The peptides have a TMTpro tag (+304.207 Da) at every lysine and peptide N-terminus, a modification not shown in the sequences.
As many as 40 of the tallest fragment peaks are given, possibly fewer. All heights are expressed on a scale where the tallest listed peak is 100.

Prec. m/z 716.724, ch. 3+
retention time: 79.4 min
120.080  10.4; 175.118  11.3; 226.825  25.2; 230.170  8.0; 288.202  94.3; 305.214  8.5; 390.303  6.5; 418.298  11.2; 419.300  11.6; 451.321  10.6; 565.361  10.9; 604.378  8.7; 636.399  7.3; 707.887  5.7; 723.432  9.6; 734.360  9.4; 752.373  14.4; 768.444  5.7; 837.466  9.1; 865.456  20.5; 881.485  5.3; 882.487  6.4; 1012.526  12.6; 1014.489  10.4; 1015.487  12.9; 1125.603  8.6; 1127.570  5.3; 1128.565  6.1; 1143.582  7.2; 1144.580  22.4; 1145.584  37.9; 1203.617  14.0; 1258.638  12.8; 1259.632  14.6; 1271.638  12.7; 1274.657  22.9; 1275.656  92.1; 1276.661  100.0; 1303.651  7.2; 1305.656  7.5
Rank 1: DGSSTIFLWNSANK
Certainty: almost certain, 99%
Bonds covered: 9 of 13
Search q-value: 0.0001
Protein: Dipeptidyl anminopeptidase (Bd2519, Q6MK90)
Position in protein: 205-218
Protein's organism: Bdellovibrio bacteriovorus
Stretches of unproven order: D1-T5
Interpreted peaks: 120.080 (imm(F)), 305.214 (tag ion), 451.321 (y1), 565.361 (y2), 636.399 (y3), 723.432 (y4), 734.360 (b5-H2O), 752.373 (b5), 837.466 (y5), 865.456 (b6), 1012.526 (b7), 1125.603 (b8)

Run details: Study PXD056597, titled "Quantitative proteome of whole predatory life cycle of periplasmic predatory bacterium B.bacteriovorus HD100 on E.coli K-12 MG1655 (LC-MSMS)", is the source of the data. Species of origin: Bdellovibrio bacteriovorus HD100. The sample: strain: HD100 and K-12 MG1655; material: cell pellet; genotype: wild type; medium: Ca/HEPES buffer. The peptides come from proteins digested with trypsin. Note that the instrument was Orbitrap Fusion Lumos.